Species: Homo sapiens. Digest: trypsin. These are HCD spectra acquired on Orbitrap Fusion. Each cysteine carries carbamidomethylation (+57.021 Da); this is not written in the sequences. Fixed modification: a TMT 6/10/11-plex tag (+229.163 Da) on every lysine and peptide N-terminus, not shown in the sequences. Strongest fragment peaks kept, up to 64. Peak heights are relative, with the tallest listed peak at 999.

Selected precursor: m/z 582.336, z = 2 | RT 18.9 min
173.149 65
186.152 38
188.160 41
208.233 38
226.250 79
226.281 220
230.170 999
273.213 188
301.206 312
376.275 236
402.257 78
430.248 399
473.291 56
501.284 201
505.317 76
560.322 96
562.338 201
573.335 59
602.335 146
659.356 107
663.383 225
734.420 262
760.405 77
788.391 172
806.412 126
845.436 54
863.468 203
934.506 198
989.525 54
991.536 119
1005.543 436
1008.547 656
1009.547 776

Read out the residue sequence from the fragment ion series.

Precursor neutral mass is 1162.657 Da (m/z 582.336, charge state 2+).

The y ions, taken from the C-terminus, build up from water plus a proton (19.018):
y1 376.275: +357.257 = K(+229.16)
y2 505.317: +129.042 = E
y3 562.338: +57.021 = G
y4 663.383: +101.045 = T
y5 734.420: +71.037 = A
y6 863.468: +129.048 = E
From the last y ion to the intact peptide (MH+): 300.20 = A with the terminal +229.16

Reading the b ions from the N-terminus, with a proton (1.007) as the start:
b1 301.206: +300.199 = A with the terminal +229.16
b2 430.248: +129.042 = E
b3 501.284: +71.036 = A
b4 602.335: +101.051 = T
b5 659.356: +57.021 = G
b6 788.391: +129.035 = E
Taking water and the last b ion from MH+ leaves 357.26 = K(+229.16)

The matching peptide is AEATGEK; 1162.660 Da is its calculated mass.

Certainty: firm
Marked peaks: 230.17: intact tag; 273.21: a1; 301.21: b1; 376.28: y1; 402.26: a2; 430.25: b2; 473.29: a3; 501.28: b3; 505.32: y2; 562.34: y3; 573.34: precursor-H2O^2; 602.34: b4; 659.36: b5; 663.38: y4; 734.42: y5; 760.41: a6; 788.39: b6; 863.47: y6